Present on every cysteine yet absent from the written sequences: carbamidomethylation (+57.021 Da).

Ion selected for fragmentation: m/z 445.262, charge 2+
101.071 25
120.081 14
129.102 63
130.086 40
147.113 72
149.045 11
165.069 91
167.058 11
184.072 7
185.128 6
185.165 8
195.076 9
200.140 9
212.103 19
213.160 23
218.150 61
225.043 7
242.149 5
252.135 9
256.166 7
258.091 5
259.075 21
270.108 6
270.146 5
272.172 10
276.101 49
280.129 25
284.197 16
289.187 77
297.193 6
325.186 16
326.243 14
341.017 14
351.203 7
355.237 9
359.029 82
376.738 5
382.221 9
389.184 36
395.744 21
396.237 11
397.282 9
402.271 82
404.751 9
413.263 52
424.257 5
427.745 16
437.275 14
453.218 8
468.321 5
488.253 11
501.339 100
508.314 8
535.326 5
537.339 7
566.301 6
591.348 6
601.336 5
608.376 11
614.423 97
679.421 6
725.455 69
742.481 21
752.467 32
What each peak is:
y1 +K	147.11
y2 +A	218.15
y3 +A	289.19
y4 +L	402.27
y5 +V	501.34
y6 +L	614.42
y7 +Q	742.48
b2 +M(+15.99)Q	276.10
b3 +L	389.18
b4 +V	488.25
b5 +L	601.34
y1-H2O	129.10
y1-NH3	130.09
y2-H2O	200.14
y7-NH3	725.46
b2-CH4SO	212.10
b2-H2O	258.09
b2-NH3	259.08
b3-CH4SO	325.19
b4-CH4SO	424.26
b5-CH4SO	537.34
b6-CH4SO	608.38
precursor-CH4SO++	413.26
int LA	185.13
int LV-CO	185.17
int LV	213.16
int QL	242.15
int LAA	256.17
int VLA	284.20
int LVL	326.24
int LVLA	397.28
immonium Q	101.07
Matches: {"M(+15.99)QLVLAAK": 0.99}
Mods: oxidation on M1 | Elemental formula: C39H72N10O11S | Backbone bonds with an ion: 7 of 7 | Taxon: Saccharomyces cerevisiae | Observed mass: 888.509 Da | Order not shown by the fragments: none

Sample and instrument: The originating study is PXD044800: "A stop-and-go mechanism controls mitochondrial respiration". Sample source (organism): Saccharomyces cerevisiae. The digestion used trypsin. Analysis was carried out on Orbitrap Exploris 480.